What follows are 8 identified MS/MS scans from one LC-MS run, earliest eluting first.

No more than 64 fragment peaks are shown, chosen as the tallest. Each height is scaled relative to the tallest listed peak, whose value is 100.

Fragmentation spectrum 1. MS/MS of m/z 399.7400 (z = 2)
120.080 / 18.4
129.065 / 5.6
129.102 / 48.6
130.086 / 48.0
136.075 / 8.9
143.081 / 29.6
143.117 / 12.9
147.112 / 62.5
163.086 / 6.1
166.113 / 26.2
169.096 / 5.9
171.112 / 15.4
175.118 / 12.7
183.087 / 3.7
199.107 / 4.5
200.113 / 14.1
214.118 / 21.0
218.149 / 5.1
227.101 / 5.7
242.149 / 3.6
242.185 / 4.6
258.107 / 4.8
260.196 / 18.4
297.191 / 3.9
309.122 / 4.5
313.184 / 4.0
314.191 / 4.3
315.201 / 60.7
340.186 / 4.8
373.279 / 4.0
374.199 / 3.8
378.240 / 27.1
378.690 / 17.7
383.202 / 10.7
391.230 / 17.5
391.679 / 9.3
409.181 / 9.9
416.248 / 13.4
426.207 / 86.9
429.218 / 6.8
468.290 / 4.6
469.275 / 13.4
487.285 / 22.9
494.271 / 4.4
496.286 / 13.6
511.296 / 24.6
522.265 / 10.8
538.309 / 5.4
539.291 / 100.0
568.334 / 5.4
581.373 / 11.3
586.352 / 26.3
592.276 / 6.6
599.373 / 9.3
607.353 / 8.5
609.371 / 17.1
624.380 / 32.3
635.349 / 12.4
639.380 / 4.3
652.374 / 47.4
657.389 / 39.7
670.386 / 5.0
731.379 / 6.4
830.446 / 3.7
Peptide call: (+42.01)-VAVATPAK, 0.90
Elemental formula: C36H63N9O11
Mass error: +0.9 ppm
Precursor neutral mass: 797.465 Da
Assignments:
y1: 147.112
y3: 315.201
y1-H2O: 129.102
y1-NH3: 130.086
y7: 657.389
y6: 586.352
y5: 487.285
y4-NH3++: 200.113
y4: 416.248
y5-H2O: 469.275
y2: 218.149
y7-H2O: 639.380
y3-H2O: 297.191
int(AVA): 242.149

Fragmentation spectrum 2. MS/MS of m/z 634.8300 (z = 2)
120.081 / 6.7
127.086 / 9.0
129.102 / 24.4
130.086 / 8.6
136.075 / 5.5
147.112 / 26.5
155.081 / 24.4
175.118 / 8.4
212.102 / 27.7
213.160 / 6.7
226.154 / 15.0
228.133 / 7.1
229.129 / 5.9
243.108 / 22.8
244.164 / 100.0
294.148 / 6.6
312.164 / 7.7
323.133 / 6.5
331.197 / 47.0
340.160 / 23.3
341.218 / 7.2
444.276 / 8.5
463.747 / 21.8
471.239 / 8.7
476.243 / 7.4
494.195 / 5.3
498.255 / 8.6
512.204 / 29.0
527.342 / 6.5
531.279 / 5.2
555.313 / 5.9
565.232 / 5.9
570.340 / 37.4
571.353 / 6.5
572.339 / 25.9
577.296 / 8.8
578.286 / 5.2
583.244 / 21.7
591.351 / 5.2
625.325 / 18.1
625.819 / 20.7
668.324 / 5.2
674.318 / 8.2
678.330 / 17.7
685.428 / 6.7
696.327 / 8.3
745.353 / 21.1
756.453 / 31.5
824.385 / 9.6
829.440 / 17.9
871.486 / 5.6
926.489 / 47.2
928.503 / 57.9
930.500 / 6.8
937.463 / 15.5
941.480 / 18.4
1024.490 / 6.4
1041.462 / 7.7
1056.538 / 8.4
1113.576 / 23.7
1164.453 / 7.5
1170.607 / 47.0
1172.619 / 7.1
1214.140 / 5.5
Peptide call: PGGQGDAIQLSPK selected as M+1, 0.90
Elemental formula: C54H90N16O19
Precursor neutral mass: 1267.645 Da (M+1 peak)
Assignments:
y2: 244.164
y9: 928.503
y3: 331.197
y12: 1170.607
y7: 756.453
b6: 512.204
b3: 212.102
y1: 147.112
y5: 572.339
y1-H2O: 129.102
b2: 155.081
y11: 1113.576
b4: 340.160
int(GGQ): 243.108
b7: 583.244
precursor-NH3++: 625.819
precursor-H2O++: 625.325
b10: 937.463
y2-H2O: 226.154
b9: 824.385
a2: 127.086
y12-NH3++: 577.296
y1-NH3: 130.086
y4: 444.276
b8: 696.327
a4: 312.164
y6: 685.428
b4-NH3: 323.133
b11: 1024.490
b7-H2O: 565.232
y5-NH3: 555.313
y8: 871.486
b6-H2O: 494.195

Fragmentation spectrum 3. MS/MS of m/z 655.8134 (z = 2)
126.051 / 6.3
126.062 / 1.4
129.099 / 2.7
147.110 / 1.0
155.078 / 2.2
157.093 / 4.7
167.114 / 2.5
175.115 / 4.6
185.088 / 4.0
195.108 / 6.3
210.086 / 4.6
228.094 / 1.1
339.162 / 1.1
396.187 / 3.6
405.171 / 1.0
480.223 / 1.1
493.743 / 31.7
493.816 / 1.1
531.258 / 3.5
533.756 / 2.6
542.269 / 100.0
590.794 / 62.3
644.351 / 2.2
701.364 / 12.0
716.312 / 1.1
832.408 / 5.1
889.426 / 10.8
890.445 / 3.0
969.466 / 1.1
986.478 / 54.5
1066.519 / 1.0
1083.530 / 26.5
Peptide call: (+43.01)-SPPPGMGLNQNR, 0.99
Elemental formula: C53H87N19O18S
Mass error: -5.7 ppm
Precursor neutral mass: 1309.612 Da
Assignments:
y10++: 542.269
y11++: 590.794
y9: 986.478
y9++: 493.743
y10: 1083.530
y6: 701.364
y8: 889.426
y7: 832.408
b2-H2O: 210.086
y4: 531.258
y10-NH3++: 533.756
b2: 228.094
int(PPPGM): 480.223

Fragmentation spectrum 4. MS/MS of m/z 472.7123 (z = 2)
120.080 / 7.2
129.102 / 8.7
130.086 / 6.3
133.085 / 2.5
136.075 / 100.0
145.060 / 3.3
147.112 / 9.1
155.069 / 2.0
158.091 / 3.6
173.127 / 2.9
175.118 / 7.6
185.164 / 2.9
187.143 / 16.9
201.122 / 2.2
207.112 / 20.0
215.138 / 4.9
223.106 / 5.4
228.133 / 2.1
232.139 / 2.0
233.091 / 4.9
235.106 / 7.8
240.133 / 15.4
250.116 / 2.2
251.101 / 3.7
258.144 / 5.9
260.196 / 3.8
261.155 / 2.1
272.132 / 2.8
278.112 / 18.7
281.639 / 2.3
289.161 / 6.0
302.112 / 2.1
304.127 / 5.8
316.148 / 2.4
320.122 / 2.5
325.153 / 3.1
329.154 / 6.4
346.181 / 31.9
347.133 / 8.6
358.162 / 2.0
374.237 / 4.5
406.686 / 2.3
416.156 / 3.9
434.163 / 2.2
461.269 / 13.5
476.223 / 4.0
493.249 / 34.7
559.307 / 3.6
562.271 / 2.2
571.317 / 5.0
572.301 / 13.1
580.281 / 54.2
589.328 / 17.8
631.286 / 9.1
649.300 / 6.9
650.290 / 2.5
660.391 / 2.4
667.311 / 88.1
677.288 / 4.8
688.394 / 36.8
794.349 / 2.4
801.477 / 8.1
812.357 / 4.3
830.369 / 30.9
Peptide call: (+43.01)-AYSSFGGGR, 0.99
Elemental formula: C40H57N13O14
Mass error: -5.0 ppm
Precursor neutral mass: 943.410 Da
Assignments:
imm. Y: 136.075
y7: 667.311
y6: 580.281
y5: 493.249
y4: 346.181
y8: 830.369
int(SF-CO): 207.112
b2: 278.112
b3-H2O: 347.133
int(SF): 235.106
y1: 175.118
imm. F: 120.080
y7-H2O: 649.300
y4-NH3: 329.154
y3: 289.161
int(YS-CO): 223.106
int(YS-H2O): 233.091
y8-H2O: 812.357
y5-NH3: 476.223
int(YS): 251.101
y1-NH3: 158.091
y7-H2O++: 325.153
y3-NH3: 272.132
y7-NH3: 650.290
y6-H2O++: 281.639
y8-H2O++: 406.686
y6-H2O: 562.271
a2: 250.116
b4-H2O: 434.163
y2: 232.139

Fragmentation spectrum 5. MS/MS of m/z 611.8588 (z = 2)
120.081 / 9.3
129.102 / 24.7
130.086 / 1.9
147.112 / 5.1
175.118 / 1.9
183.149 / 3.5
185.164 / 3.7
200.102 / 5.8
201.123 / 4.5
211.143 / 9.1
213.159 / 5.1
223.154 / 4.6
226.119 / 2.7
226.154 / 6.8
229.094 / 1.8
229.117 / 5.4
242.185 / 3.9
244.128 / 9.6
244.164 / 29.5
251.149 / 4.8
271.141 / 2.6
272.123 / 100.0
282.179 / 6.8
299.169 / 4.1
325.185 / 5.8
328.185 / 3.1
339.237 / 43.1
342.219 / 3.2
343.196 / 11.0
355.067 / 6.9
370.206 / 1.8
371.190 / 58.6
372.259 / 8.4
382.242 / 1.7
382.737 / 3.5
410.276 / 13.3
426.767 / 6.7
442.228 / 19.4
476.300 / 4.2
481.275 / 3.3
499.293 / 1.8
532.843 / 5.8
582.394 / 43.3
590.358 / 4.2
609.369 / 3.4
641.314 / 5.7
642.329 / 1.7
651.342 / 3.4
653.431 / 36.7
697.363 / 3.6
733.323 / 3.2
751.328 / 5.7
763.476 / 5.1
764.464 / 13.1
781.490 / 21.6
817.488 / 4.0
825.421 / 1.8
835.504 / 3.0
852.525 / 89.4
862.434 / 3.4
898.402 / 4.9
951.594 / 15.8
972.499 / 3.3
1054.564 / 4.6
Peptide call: (+43.01)-DLVAQAPLKPK, 0.99
Elemental formula: C55H95N15O16
Mass error: -4.1 ppm
Precursor neutral mass: 1221.703 Da
Assignments:
b2: 272.123
y8: 852.525
b3: 371.190
y5: 582.394
int(PLK): 339.237
y6: 653.431
y2: 244.164
y1-H2O: 129.102
y7: 781.490
b4: 442.228
y9: 951.594
int(APLK): 410.276
y7-NH3: 764.464
a3: 343.196
a2: 244.128
int(PL): 211.143
y3: 372.259
int(APL): 282.179
y2-H2O: 226.154
y8++: 426.767
int(AQ): 200.102
y10++: 532.843
y1: 147.112
int(LV): 213.159
y9++: 476.300
int(VAQ): 299.169
int(LK): 242.185
int(LV-CO): 185.164
y7-NH3++: 382.737
int(PL-CO): 183.149
b9-H2O++: 481.275
y8-NH3: 835.504
int(AQA): 271.141
y1-NH3: 130.086
int(VAQA): 370.206

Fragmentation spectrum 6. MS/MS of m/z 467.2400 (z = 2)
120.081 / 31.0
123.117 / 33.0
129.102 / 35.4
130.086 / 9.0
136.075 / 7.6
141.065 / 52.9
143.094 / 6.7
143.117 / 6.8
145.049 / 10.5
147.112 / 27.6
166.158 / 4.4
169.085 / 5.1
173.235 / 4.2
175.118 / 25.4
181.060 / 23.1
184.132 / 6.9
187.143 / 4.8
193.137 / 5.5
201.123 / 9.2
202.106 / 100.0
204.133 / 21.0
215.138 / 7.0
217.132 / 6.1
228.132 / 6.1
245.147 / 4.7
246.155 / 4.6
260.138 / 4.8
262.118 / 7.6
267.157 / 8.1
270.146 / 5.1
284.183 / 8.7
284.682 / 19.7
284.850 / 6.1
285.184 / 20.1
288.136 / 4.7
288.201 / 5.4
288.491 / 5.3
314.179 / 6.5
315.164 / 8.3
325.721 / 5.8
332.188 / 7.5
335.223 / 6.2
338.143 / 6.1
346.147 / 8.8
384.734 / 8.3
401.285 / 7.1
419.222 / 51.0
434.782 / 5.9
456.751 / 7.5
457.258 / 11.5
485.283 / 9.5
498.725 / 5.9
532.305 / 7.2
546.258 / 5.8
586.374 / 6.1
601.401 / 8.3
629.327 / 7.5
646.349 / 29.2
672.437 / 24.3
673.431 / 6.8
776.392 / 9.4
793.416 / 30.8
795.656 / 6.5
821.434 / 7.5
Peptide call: (+43.01)-PFNLSQGK, 0.99
Elemental formula: C41H64N12O13
Mass error: -6.6 ppm
Precursor neutral mass: 932.465 Da
Assignments:
b1: 141.065
y4: 419.222
y1-H2O: 129.102
imm. F: 120.081
y7: 793.416
y6: 646.349
y1: 147.112
y2: 204.133
y7-NH3: 776.392
y1-NH3: 130.086
y3-NH3: 315.164
y6-NH3: 629.327
y3: 332.188
y5: 532.305
y3-H2O: 314.179
a2: 260.138

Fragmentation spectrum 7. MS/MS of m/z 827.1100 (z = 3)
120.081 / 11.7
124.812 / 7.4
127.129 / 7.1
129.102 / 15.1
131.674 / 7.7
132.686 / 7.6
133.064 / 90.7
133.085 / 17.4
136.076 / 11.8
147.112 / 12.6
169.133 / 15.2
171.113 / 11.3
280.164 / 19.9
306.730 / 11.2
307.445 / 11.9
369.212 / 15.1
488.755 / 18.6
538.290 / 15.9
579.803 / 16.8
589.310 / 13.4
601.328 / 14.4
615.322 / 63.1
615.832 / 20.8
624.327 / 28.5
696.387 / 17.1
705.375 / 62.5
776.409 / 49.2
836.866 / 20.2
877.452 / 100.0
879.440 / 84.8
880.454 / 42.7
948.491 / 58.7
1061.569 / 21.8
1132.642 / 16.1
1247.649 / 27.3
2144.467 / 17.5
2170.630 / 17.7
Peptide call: MQLHGIAQPVTAVALATASLQTEK selected as M+1, 0.90
Elemental formula: C108H184N30O34S
Precursor neutral mass: 2478.308 Da (M+1 peak)
Assignments:
y8: 877.452
b8: 879.440
b12-H2O++: 615.322
y6: 705.375
y9: 948.491
y7: 776.409
b12++: 624.327
b12: 1247.649
y10: 1061.569
b9++: 488.755
b11-H2O++: 579.803
y11: 1132.642
b10++: 538.290
int(PVTA): 369.212
y1-H2O: 129.102
y5-NH3: 601.328
y1: 147.112
int(GI): 171.113

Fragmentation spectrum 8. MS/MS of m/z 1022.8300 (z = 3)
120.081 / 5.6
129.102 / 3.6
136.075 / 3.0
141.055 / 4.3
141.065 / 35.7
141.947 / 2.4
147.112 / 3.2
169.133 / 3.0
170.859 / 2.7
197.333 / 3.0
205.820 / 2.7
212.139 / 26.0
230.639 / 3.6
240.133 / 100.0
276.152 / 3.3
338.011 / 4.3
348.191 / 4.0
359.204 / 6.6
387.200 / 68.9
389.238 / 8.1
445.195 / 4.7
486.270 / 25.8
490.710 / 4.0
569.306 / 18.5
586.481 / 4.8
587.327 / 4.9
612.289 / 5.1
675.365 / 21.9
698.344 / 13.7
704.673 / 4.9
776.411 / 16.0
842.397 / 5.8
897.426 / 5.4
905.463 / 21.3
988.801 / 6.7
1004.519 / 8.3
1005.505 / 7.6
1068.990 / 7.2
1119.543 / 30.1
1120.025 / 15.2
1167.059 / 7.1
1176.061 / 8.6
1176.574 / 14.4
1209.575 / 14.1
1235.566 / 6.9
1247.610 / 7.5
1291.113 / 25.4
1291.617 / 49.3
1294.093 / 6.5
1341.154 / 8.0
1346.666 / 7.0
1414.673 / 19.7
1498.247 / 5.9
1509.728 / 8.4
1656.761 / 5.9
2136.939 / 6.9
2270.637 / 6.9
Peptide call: (+43.01)-PVFVTEITDDLHFYVQDVETGTQLEK, 0.99
Elemental formula: C138H208N32O47
Mass error: -6.1 ppm
Precursor neutral mass: 3065.468 Da
Assignments:
b2: 240.133
b3: 387.200
y22++ isotope: 1291.617
b1: 141.065
y10: 1119.543
a2: 212.139
b4: 486.270
y22++: 1291.113
y6: 675.365
y8: 905.463
b5-H2O: 569.306
y7: 776.411
b6-H2O: 698.344
y20++: 1176.061
y13: 1509.728
y9: 1004.519
y3: 389.238
y11: 1247.610
y18++: 1068.990
y20-H2O++: 1167.059
y12: 1346.666
a3: 359.204
imm. F: 120.081
y15++: 897.426
b5: 587.327
int(FVT): 348.191
y1-H2O: 129.102
y2: 276.152
y1: 147.112
imm. Y: 136.075

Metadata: The sample was prepared from Homo sapiens. The sample: run type: fraction series; strain: HEK293; material: cells; dose: 1 mg peptide; fraction: 04. The sample was digested using trypsin. The method of fragmentation was HCD.